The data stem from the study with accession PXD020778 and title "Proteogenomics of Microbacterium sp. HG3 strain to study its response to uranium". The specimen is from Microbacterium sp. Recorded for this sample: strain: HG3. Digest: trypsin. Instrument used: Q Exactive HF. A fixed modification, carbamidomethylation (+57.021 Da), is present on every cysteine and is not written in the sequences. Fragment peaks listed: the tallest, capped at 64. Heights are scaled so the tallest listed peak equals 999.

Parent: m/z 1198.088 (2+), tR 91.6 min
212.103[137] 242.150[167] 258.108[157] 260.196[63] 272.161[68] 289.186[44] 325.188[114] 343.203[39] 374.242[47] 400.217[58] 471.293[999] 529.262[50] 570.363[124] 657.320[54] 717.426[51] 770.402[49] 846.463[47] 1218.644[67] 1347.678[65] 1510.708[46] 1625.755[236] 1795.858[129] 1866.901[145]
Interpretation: SALQEAGIDYESADVEFVPNLK (confidence 0.99)
Calculated mass: 2394.1591 Da
Bond coverage: 14 of 21
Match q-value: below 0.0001
Protein: Probable transcriptional regulatory protein F6W70_08635 (F6W70_08635, A0A4Y4BB00)
Position in protein: 186-207
Order taken from the database: S1-L3, D9-Y10, S12-V15, L21-K22
Annotated peaks:
212.103[137][int. PN] 242.150[167][int. LQ] 258.108[157][int. QE] 260.196[63][y2] 272.161[68][b3] 289.186[44][unknown] 325.188[114][int. PNL] 343.203[39][unknown] 374.242[47][y3] 400.217[58][b4] 471.293[999][y4] 529.262[50][b5] 570.363[124][y5] 657.320[54][b7] 717.426[51][y6] 770.402[49][b8] 846.463[47][y7] 1218.644[67][y11] 1347.678[65][y12] 1510.708[46][unknown] 1625.755[236][y14] 1795.858[129][y16] 1866.901[145][y17]